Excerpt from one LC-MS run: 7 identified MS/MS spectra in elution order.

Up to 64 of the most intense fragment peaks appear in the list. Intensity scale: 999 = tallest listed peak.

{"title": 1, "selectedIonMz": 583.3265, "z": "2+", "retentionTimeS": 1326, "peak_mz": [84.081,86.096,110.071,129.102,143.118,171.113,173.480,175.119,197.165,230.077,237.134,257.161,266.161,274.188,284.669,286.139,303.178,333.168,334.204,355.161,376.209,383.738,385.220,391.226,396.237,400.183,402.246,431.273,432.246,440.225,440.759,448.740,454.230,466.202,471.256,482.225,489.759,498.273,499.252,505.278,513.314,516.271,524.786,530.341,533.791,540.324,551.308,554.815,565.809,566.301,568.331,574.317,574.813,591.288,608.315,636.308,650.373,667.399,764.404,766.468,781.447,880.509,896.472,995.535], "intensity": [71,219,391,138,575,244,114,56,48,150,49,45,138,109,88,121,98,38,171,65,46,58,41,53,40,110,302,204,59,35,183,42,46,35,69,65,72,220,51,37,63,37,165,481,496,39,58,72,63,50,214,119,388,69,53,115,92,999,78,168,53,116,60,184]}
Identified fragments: K-NH3 immonium at 84.081, L/I immonium at 86.096, H immonium at 110.071, a2+ at 143.118, b2+ at 171.113, int. DN at 230.077, int. VH at 237.134, y2-NH3+ at 257.161, int. HK at 266.161, y2+ at 274.188, b3+ at 286.139, y5++ at 334.204, y6++ at 383.738, y3-NH3+ at 385.220, b4+ at 400.183, y3+ at 402.246, y7-NH3++ at 432.246, y7++ at 440.759, int. DNVH at 466.202, a5+ at 471.256, b5-NH3+ at 482.225, y8-NH3++ at 489.759, y8++ at 498.273, b5+ at 499.252, y4-NH3+ at 513.314, b9-NH3++ at 516.271, b9++ at 524.786, y4+ at 530.341, y9++ at 554.815, precursor-H2O++ at 574.317, precursor-NH3++ at 574.813, a6+ at 608.315, b6+ at 636.308, y5-NH3+ at 650.373, y5+ at 667.399, b7+ at 764.404, y6+ at 766.468, y7+ at 880.509, y8+ at 995.535
ID: GLDNVHKQRV
ID confidence: secure, 99%
Close rivals: -
Intensity explained: 75%
Neutral mass: 1164.638 Da

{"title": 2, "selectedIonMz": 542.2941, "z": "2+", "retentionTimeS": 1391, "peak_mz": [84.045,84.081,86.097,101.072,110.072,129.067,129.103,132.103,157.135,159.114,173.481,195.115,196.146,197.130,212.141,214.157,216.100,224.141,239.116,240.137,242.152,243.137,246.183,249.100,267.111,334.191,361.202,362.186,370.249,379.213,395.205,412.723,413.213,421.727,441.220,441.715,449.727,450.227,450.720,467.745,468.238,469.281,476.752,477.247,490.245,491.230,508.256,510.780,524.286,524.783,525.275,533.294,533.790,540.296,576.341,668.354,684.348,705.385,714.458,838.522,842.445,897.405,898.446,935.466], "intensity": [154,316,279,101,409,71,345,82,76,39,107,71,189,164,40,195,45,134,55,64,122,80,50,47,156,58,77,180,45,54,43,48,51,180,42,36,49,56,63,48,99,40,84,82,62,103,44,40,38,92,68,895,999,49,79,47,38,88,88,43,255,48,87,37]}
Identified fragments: E-H2O immonium at 84.045, K-NH3 immonium at 84.081, L/I immonium at 86.097, a1+ at 101.072, H immonium at 110.072, y1+ at 132.103, a2+ at 214.157, int. SQ at 216.100, b2-H2O+ at 224.141, int. HE-CO at 239.116, b2+ at 242.152, y2-NH3+ at 243.137, int. HE-H2O at 249.100, int. HE at 267.111, b3-H2O+ at 361.202, b3-NH3+ at 362.186, b3+ at 379.213, int. HEK at 395.205, b7++ at 412.723, y7-NH3++ at 413.213, y7++ at 421.727, b8-H2O++ at 467.745, b8-NH3++ at 468.238, b8++ at 476.752, b4-H2O+ at 490.245, b4-NH3+ at 491.230, b4+ at 508.256, precursor-H2O++ at 533.294, precursor-NH3++ at 533.790, y5+ at 576.341, y6+ at 705.385, y7+ at 842.445, b8-NH3+ at 935.466
ID: QLHEKTSQL
ID confidence: secure, 99%
Close rivals: -
Intensity explained: 71%
Neutral mass: 1082.574 Da

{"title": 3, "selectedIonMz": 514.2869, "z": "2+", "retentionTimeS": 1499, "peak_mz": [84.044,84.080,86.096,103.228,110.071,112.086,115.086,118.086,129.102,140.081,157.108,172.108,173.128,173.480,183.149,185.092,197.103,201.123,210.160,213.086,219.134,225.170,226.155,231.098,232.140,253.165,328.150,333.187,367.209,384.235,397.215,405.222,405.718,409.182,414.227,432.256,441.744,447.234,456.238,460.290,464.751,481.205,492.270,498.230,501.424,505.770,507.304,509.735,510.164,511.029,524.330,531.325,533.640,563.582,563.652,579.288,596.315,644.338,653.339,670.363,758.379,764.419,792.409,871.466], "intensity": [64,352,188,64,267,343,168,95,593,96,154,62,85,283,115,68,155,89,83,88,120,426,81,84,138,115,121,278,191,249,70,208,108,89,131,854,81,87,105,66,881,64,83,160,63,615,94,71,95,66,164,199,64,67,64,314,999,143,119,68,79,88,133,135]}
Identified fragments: L/I immonium at 86.096, R-NH3 immonium at 112.086, y1+ at 118.086, int. PD-CO at 185.092, y2-H2O+ at 201.123, int. PD at 213.086, y2+ at 219.134, b4-H2O++ at 232.140, b2-NH3+ at 253.165, b3-NH3+ at 367.209, b3+ at 384.235, b7++ at 405.222, y4+ at 432.256, b8-NH3++ at 447.234, precursor-NH3++ at 505.770, b5-NH3+ at 579.288, b5+ at 596.315, y6+ at 644.338, b6+ at 653.339, y7+ at 758.379, b7-NH3+ at 792.409, y8+ at 871.466
ID: RLNPDGRTV
ID confidence: secure, 99%
Close rivals: -
Intensity explained: 45%
Neutral mass: 1026.559 Da

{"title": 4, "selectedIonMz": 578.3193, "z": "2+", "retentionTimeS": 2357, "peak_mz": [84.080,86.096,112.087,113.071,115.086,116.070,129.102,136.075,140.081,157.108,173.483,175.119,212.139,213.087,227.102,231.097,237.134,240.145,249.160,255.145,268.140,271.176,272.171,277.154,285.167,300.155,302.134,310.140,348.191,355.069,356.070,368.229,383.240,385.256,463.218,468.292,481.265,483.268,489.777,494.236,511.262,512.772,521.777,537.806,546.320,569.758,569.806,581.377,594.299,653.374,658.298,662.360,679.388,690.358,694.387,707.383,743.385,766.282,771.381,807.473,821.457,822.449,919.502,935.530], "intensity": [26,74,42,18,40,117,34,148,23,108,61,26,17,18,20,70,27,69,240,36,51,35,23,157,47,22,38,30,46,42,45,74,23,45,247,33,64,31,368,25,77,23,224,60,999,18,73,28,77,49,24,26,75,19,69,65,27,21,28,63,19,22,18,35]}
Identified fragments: L/I immonium at 86.096, R-NH3 immonium at 112.087, b2-NH3+ at 268.140, y2-NH3+ at 271.176, b2+ at 285.167, y3-NH3+ at 368.229, y3+ at 385.256, a4+ at 483.268, b4-NH3+ at 494.236, b4+ at 511.262, b8++ at 512.772, precursor-CH4SO++ at 546.320, precursor-NH3++ at 569.806, y5-CH4SO+ at 581.377, b5-CH4SO+ at 594.299, b5+ at 658.298, b6-CH4SO+ at 707.383, a6+ at 743.385, b6+ at 771.381, y7-CH4SO+ at 807.473, y8-CH4SO+ at 935.530
ID: RQPEM[+15.9949]IPRI
ID confidence: probable, 90%
Close rivals: -
Intensity explained: 40%
Neutral mass: 1154.624 Da

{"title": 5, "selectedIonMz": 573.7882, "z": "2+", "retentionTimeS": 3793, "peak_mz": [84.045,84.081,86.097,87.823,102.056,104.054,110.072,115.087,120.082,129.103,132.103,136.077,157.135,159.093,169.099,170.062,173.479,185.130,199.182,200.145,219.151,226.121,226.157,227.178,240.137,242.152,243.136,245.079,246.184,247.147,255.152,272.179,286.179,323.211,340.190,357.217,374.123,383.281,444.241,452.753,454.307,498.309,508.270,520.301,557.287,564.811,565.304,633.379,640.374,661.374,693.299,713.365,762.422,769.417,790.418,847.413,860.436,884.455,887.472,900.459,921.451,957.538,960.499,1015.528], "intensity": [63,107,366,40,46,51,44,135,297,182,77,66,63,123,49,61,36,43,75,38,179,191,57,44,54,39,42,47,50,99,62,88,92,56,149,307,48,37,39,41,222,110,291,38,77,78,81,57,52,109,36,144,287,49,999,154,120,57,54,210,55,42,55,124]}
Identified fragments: E-H2O immonium at 84.045, K-NH3 immonium at 84.081, L/I immonium at 86.097, E immonium at 102.056, W immonium at 159.093, y2+ at 246.184, a2+ at 272.179, y3-H2O+ at 357.217, y7+ at 847.413, y8+ at 960.499
ID: WLDEEVEKV
ID confidence: probable, 90%
Close rivals: -
Intensity explained: 19%
Neutral mass: 1145.562 Da

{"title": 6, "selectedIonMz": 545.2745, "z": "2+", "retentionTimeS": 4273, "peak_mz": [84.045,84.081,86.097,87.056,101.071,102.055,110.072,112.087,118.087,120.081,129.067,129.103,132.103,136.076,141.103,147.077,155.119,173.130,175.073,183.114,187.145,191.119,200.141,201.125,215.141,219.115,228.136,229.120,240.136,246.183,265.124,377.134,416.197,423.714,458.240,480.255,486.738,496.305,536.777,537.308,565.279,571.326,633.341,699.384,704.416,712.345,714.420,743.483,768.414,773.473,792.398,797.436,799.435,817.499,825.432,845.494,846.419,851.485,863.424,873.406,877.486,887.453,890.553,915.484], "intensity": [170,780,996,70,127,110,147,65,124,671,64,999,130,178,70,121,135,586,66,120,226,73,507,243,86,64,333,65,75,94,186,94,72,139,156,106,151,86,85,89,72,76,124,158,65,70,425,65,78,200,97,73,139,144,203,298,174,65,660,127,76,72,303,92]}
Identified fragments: L/I immonium at 86.097, R-NH3 immonium at 112.087, y1+ at 118.087, F immonium at 120.081, a2+ at 147.077, b2+ at 175.073, y2+ at 265.124, y7++ at 458.240, b8++ at 486.738, b5+ at 565.279, y6-CH4SO+ at 704.416, b6+ at 712.345, y6+ at 768.414, a7+ at 797.436, b7+ at 825.432, y7-CH4SO+ at 851.485, y7+ at 915.484
ID: SSFSRFIM[+15.9949]V
ID confidence: secure, 99%
Close rivals: -
Intensity explained: 26%
Neutral mass: 1088.534 Da
Likely co-fragmented peptide: SLFERLVKV/2 at m/z 545.84, with b2+ at 201.125, y2+ at 246.183, b5+ at 633.341, y6+ at 743.483, b7+ at 845.494, y7+ at 890.553

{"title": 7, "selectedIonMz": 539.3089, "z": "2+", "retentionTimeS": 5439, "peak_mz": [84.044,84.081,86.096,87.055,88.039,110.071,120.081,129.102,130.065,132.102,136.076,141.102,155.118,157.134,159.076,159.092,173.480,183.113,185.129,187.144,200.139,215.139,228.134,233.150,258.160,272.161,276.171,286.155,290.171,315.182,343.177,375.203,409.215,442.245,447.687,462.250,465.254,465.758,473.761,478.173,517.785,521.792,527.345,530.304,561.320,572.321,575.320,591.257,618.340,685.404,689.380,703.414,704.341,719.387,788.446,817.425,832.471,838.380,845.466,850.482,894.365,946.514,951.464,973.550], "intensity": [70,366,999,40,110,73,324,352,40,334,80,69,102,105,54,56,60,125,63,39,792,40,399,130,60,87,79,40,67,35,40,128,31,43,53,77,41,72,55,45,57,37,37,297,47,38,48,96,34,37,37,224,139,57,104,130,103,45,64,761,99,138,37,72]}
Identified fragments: K-NH3 immonium at 84.081, L/I immonium at 86.096, a1+ at 87.055, F immonium at 120.081, y1+ at 132.102, int. GT at 159.076, W immonium at 159.092, a2+ at 200.139, y2-H2O+ at 215.139, b2+ at 228.134, y2+ at 233.150, int. WV-CO at 258.160, y3-H2O+ at 272.161, int. FK at 276.171, int. WV at 286.155, y3+ at 290.171, int. KW at 315.182, int. WVG at 343.177, b3+ at 375.203, int. FKW at 462.250, b8++ at 473.761, precursor-H2O++ at 530.304, int. FKWV at 561.320, y5+ at 575.320, y6-H2O+ at 685.404, b5+ at 689.380, y6+ at 703.414, b6+ at 788.446, y7-H2O+ at 832.471, b7+ at 845.466, y7+ at 850.482, b8+ at 946.514
ID: NLFKWVGTI
ID confidence: secure, 99%
Close rivals: -
Intensity explained: 71%
Neutral mass: 1076.603 Da

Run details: Organism: Homo sapiens. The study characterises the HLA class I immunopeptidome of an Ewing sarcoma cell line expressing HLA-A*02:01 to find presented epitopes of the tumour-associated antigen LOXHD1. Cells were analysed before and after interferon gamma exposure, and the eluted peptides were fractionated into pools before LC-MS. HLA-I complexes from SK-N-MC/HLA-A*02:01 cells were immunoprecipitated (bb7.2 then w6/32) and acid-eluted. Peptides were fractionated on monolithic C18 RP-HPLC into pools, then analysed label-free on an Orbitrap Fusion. Sample conditions: run type: fraction series; strain: SK-N-MC expressing HLA-A*02:01; material: cells; health: Ewing sarcoma; treatment: interferon gamma; dose: 100 IU/mL; time: 24 h; extract: HLA class I peptides (bb7.2 immunoprecipitation); fraction: 10. Take into account that no protease digestion was applied to these peptides. Instrument and fragmentation method: Orbitrap Fusion, HCD.